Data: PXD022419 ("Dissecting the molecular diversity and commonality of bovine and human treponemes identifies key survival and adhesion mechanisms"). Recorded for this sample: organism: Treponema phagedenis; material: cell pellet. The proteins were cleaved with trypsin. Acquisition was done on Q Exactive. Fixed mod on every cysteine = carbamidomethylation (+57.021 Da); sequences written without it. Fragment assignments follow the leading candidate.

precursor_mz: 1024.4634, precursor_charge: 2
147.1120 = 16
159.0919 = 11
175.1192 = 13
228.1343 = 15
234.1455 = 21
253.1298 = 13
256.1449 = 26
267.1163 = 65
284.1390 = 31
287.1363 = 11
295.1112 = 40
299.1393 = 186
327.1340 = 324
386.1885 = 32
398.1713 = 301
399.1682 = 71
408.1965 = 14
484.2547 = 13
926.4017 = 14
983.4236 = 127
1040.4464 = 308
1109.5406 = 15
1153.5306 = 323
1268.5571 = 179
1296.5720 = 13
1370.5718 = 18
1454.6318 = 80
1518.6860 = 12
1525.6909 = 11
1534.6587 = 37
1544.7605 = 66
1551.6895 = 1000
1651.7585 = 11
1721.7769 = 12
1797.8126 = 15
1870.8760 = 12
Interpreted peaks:
mz,ion
175.1192,y1 +R
983.4236,y7
1040.4464,y8 +G
1153.5306,y9 +I
1268.5571,y10 +D
1454.6318,y11 +W
1551.6895,y12 +P
327.1340,b2 +YY
398.1713,b3 +A
1534.6587,y12-NH3
299.1393,a2
256.1449,internal PW-CO
267.1163,internal MY-CO
284.1390,internal PW
295.1112,internal MY
399.1682,internal PWD
159.0919,immonium W
Putative IDs:
  YYAVPWDIGPCAWMYR (confidence 99%)
Molecular formula: C98H130N22O23S2; Calculated monoisotopic mass: 2046.9121 Da; Mass error: +0.1 ppm; Share of listed intensity explained: 90%; Bond coverage: 9 of 15; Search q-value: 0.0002; From protein: ABC transporter, solute-binding protein (FUT82_03110, A0A0B7GVX3); Residues: 142-157; Precursor neutral mass: 2046.912 Da; Order not fixed by the main ion series: P10-Y15